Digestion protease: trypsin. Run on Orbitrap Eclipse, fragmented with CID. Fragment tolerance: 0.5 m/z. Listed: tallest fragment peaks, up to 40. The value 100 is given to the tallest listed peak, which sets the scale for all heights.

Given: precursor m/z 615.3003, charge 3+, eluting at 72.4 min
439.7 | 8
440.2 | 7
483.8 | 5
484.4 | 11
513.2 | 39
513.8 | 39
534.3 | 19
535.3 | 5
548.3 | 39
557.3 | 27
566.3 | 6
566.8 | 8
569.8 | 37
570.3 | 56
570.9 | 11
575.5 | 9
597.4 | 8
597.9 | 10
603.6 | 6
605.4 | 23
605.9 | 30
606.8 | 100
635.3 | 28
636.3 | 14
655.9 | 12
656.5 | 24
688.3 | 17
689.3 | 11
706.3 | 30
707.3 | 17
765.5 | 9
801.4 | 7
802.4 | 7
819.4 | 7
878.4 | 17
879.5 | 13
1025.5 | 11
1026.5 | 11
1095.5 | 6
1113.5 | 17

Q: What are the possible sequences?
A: [+304.2071]-ESDELFLATDEDR - 99%

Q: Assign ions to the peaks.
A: y(4) at 534.3; y(5) at 635.3; y(6) at 706.3; y(7) at 819.4; y(8)^2+ at 483.8; b(4) at 765.5; b(5) at 878.4; b(5)^2+ at 439.7; b(6) at 1025.5; b(6)^2+ at 513.2; b(7)^2+ at 569.8; b(8)^2+ at 605.4; b(9)^2+ at 655.9; y(6)-H2O at 688.3; y(7)-H2O at 801.4; y(4) M+1 at 535.3; y(6) M+1 at 707.3; b(5) M+1 at 879.5

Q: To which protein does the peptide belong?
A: DNA topoisomerase 1 (topA, A0A291QD26), residues 95 to 107.

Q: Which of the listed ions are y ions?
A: y4, y5, y6, y7 and y8.